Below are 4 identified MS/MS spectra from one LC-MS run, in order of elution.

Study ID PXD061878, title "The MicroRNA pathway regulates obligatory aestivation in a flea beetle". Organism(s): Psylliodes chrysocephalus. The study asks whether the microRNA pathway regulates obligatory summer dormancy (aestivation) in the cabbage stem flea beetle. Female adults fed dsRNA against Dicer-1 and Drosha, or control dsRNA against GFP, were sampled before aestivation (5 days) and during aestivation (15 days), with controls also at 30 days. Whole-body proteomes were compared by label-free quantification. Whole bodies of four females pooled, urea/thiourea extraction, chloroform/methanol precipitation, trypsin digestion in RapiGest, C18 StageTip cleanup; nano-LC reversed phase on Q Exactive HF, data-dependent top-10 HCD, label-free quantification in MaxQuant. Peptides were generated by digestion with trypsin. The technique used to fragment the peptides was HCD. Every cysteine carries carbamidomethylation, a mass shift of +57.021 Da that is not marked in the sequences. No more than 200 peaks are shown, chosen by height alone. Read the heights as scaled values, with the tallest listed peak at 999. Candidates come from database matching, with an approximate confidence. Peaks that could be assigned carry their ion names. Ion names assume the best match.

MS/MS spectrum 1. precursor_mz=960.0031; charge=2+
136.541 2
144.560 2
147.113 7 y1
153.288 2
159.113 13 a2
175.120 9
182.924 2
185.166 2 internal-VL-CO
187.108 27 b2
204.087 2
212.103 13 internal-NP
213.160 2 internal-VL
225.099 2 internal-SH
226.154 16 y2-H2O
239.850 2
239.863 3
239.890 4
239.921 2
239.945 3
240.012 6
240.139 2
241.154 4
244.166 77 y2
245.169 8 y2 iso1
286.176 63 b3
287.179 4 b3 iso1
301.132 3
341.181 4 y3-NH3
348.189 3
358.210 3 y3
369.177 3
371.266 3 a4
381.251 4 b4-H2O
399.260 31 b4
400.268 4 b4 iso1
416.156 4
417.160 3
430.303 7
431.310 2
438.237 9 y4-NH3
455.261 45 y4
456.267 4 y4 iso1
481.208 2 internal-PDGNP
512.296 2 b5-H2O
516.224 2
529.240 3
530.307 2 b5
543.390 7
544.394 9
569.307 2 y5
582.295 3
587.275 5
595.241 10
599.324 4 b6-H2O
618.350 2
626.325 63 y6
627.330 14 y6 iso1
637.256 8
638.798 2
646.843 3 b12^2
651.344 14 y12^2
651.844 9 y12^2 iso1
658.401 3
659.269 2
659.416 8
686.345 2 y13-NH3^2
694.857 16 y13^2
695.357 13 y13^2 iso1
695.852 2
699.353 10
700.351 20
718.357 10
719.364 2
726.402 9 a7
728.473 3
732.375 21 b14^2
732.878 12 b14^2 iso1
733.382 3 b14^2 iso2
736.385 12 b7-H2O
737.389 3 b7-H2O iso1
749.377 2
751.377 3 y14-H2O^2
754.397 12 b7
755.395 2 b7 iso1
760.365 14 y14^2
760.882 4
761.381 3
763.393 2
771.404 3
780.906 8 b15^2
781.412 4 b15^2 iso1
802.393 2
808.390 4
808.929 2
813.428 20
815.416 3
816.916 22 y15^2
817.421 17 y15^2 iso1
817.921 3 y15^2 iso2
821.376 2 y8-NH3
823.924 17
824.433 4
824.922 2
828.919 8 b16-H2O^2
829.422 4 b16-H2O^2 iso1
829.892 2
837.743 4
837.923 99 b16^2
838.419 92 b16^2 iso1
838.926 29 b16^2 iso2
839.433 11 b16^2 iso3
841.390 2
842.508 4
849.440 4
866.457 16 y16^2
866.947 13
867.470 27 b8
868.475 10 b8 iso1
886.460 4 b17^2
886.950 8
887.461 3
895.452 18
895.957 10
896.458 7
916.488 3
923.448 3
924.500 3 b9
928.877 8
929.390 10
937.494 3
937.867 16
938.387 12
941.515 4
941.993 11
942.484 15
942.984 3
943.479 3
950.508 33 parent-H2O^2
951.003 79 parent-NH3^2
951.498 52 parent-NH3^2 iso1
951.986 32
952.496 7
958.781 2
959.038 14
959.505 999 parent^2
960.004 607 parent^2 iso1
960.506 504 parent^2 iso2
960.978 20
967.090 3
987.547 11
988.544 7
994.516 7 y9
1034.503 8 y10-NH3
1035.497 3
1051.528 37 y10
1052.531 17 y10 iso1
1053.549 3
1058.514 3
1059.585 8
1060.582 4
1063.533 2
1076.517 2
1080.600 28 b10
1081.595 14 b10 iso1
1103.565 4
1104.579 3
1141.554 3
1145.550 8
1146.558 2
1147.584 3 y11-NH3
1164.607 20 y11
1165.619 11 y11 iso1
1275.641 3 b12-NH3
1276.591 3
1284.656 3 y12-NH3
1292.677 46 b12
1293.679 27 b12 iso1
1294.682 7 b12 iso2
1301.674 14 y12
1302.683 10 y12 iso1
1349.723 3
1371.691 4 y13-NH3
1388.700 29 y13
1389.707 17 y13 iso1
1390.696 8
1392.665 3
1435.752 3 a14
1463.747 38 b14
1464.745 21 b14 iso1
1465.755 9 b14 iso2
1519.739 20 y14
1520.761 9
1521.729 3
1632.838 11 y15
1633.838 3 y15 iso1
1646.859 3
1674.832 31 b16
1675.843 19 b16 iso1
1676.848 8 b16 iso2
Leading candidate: SVVLMSHLGRPDGNPNPK isolated at M+1 99%
Chemical formula: C82H136N26O25S
Theoretical neutral mass: 1916.9891 Da

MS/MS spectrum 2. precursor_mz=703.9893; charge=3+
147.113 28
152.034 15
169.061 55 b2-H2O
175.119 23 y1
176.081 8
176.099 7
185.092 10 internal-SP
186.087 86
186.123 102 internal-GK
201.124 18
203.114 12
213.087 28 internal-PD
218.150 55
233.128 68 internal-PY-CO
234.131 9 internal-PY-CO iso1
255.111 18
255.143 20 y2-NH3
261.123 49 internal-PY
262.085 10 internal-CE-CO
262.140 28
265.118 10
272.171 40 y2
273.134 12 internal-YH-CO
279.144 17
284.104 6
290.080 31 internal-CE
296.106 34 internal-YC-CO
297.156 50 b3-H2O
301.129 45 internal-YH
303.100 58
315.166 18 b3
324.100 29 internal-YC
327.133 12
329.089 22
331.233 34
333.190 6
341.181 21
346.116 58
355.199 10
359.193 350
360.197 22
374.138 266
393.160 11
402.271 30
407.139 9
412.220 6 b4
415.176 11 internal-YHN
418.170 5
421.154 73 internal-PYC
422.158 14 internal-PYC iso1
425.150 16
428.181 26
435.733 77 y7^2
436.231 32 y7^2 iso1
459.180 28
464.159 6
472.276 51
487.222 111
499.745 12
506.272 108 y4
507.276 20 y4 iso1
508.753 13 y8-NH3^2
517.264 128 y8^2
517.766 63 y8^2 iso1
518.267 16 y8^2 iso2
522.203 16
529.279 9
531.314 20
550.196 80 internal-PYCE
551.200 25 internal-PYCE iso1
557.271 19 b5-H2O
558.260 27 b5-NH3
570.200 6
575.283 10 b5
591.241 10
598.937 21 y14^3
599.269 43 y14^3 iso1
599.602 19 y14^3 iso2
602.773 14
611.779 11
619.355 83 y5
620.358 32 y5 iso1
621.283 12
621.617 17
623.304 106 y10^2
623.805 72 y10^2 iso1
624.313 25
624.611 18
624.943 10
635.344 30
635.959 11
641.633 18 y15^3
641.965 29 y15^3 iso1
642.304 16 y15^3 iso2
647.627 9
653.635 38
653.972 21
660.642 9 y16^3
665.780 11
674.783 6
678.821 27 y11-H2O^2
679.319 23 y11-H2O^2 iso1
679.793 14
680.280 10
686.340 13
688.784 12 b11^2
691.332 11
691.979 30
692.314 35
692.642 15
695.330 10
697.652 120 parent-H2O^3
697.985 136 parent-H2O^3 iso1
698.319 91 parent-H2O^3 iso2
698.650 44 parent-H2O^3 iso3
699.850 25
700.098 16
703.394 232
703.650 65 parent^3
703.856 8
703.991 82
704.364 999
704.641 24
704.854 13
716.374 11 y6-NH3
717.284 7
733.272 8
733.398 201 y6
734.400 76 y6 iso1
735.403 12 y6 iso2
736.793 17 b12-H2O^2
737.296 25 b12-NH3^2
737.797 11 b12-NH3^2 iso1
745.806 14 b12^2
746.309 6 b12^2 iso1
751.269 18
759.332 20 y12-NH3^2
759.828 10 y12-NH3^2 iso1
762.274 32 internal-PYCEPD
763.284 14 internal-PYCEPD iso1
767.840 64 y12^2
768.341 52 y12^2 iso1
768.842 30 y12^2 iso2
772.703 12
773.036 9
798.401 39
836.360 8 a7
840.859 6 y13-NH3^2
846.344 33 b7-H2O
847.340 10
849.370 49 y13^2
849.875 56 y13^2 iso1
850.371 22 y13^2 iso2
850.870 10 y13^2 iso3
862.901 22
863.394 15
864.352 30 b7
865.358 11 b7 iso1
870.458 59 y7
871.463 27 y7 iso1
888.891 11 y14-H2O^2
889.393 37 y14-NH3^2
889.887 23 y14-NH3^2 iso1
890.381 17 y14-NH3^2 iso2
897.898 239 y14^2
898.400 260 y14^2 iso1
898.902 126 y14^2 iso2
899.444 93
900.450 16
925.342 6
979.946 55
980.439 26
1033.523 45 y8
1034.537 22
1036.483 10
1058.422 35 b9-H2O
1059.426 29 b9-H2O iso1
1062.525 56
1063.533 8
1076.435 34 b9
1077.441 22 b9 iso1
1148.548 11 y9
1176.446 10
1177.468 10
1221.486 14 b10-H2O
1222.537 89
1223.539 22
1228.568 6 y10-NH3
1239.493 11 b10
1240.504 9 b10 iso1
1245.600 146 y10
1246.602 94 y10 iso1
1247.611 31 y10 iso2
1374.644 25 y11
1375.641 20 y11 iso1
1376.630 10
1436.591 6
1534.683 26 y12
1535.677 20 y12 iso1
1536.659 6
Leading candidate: EGKPYCEPDYHNLFSPR isolated at M+1 99%
Chemical formula: C94H133N25O29S
Theoretical neutral mass: 2107.9422 Da

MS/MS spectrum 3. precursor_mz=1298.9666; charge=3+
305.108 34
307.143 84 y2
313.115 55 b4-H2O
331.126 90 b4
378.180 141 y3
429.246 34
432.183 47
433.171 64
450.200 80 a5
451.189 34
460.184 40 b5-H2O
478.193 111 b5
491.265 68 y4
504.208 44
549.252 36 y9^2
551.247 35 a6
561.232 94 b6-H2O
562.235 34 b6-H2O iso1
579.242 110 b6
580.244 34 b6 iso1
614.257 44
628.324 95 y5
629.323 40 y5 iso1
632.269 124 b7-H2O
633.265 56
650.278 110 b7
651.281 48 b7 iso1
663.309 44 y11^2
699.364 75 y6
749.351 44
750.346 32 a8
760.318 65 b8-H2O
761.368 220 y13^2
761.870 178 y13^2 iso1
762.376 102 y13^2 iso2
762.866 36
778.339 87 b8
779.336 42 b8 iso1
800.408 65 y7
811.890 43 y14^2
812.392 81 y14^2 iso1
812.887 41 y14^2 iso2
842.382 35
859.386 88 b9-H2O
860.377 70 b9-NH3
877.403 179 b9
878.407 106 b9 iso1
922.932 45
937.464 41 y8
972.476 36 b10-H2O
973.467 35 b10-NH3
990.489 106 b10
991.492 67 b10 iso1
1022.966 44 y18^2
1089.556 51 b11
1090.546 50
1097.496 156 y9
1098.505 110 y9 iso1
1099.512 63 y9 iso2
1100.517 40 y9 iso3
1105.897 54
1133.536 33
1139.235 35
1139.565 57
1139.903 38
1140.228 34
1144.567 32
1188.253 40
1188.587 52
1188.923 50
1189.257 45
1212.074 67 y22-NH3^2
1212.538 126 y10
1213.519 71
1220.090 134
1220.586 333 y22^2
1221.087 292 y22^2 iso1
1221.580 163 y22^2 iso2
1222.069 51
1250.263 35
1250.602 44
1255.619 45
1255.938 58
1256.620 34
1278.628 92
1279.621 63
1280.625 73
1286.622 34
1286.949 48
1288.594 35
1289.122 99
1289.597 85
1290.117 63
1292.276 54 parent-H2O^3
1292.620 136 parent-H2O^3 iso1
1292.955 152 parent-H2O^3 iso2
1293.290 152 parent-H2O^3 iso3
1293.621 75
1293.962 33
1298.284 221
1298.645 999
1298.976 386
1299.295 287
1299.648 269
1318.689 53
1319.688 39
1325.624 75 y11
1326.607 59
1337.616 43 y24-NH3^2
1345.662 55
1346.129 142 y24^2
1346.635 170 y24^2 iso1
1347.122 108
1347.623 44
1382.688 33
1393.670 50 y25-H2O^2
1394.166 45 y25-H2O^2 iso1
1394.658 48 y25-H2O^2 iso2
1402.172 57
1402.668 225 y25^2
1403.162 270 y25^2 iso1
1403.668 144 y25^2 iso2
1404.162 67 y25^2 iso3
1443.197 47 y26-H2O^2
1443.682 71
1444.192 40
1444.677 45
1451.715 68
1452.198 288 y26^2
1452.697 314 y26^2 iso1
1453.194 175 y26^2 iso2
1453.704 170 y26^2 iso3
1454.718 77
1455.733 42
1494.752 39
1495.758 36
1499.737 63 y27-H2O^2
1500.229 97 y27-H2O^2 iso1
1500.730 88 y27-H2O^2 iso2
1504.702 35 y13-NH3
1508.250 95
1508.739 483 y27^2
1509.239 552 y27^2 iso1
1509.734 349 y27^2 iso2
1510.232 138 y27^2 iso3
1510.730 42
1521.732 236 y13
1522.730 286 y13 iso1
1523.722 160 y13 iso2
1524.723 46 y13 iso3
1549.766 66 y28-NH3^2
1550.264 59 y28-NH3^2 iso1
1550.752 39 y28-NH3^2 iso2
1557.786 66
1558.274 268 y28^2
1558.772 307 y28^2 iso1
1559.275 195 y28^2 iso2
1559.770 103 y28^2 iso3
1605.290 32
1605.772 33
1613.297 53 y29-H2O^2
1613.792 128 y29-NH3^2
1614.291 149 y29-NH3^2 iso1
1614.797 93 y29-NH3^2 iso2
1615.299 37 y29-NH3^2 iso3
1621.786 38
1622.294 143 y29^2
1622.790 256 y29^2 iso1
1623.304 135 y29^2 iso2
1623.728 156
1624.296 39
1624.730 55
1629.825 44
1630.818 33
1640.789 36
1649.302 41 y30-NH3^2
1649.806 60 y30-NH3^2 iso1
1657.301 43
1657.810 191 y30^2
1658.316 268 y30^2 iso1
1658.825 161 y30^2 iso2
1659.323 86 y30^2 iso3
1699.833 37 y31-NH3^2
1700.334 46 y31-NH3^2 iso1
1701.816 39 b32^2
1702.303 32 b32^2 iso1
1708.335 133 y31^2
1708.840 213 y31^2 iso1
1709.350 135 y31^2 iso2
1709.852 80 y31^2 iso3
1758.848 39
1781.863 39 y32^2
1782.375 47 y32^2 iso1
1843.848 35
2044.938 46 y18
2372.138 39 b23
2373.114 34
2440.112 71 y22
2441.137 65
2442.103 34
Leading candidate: GASDFTAQVIVLNHPGQISN[Deamidated]GYTPVLDCHTAHIACK isolated at M+2 90%
Chemical formula: C169H262N48O54S2
Theoretical neutral mass: 3891.8672 Da

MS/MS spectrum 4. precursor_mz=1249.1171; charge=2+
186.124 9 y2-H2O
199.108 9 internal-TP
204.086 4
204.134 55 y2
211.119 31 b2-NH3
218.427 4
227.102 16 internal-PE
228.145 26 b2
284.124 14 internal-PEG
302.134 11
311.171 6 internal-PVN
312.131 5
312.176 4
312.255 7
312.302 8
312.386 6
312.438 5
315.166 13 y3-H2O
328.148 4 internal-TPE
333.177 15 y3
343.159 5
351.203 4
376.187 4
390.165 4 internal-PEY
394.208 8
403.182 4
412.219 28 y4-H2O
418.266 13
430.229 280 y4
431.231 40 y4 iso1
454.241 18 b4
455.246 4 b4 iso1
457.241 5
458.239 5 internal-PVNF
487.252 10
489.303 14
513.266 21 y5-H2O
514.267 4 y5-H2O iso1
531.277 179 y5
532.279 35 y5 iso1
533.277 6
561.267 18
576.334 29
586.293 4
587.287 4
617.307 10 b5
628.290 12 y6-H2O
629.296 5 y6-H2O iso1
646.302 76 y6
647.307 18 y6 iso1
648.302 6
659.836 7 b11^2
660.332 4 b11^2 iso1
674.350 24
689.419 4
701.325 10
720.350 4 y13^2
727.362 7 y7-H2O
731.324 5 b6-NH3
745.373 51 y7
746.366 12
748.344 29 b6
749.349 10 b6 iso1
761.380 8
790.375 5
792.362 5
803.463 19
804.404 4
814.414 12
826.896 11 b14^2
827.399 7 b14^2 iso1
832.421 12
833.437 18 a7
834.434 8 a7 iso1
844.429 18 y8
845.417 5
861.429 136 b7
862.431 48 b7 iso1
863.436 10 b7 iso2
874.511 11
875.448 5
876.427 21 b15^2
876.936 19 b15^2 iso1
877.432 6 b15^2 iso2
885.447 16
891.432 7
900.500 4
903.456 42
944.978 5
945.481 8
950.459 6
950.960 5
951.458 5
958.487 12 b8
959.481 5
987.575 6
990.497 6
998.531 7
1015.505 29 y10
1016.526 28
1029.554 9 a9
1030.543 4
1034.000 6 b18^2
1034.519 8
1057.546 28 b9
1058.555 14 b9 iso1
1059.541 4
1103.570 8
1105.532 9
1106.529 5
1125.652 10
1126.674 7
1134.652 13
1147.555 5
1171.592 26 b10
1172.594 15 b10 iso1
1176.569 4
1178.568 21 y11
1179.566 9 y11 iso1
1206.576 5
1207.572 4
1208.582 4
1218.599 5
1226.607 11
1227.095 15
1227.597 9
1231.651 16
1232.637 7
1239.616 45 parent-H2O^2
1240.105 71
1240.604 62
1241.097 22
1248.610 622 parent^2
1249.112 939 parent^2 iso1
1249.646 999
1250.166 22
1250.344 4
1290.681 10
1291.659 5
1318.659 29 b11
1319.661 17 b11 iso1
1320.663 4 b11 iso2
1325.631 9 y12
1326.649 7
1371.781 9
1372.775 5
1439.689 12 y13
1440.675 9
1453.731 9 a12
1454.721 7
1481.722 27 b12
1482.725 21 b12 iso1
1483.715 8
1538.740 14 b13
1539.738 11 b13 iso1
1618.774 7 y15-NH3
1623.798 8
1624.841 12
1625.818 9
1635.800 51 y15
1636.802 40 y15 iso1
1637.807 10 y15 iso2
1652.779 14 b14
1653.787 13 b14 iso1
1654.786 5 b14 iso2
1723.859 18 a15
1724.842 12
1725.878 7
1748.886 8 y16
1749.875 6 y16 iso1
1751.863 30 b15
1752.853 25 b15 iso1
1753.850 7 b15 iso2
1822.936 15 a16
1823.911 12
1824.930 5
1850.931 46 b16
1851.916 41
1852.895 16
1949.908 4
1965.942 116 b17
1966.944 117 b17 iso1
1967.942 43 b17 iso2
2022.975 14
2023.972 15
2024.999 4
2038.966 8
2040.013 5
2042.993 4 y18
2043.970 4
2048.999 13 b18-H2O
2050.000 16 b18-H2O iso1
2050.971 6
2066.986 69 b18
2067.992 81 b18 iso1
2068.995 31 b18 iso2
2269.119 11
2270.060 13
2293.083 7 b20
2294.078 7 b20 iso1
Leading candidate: ARPEYMLPVNFYGNVVDTPEGK isolated at M+1 99%
Chemical formula: C113H170N28O34S
Theoretical neutral mass: 2495.2155 Da